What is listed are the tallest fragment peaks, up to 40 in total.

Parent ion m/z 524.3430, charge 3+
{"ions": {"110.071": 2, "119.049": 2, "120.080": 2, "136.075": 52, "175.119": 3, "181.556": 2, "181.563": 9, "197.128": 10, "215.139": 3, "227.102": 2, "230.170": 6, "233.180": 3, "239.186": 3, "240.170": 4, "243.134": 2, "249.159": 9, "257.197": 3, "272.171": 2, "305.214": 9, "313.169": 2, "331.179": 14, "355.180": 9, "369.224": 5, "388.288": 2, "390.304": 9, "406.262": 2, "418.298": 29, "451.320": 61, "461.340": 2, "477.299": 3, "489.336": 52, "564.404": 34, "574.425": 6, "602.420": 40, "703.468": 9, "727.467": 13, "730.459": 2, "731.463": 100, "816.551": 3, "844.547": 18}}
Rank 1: [+304.2071]-IAIEIYLK[+304.2071], 99%
Precursor error: +5.1 ppm; Share of listed intensity explained: 81%; Bond coverage: 7 of 7; Protein match: N-alpha-acetyltransferase 15, NatA auxiliary subunit (NAA15, Q9BXJ9); Location: 560-567; Species: Homo sapiens; Order not fixed by the main ion series: none
Fragment ions: 451.320 [y1+]; 564.404 [y2+]; 727.467 [y3+]; 418.298 [b1+]; 489.336 [b2+]; 602.420 [b3+]; 731.463 [b4+]; 844.547 [b5+]; 390.304 [a1+]; 461.340 [a2+]; 574.425 [a3+]; 703.468 [a4+]; 816.551 [a5+]; 215.139 [int IE-CO]; 243.134 [int IE]; 136.075 [Y immonium]; 305.214 [whole tag]

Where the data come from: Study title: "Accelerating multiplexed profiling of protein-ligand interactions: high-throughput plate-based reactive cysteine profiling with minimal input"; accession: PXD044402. The sample was sourced from Homo sapiens. Sample details: strain: HEK293T; material: cell lysate; extract: DBIA-labelled cysteine peptides, streptavidin enrichment. The sample was digested using trypsin. MS2 spectra: HCD, acquired on Orbitrap Eclipse.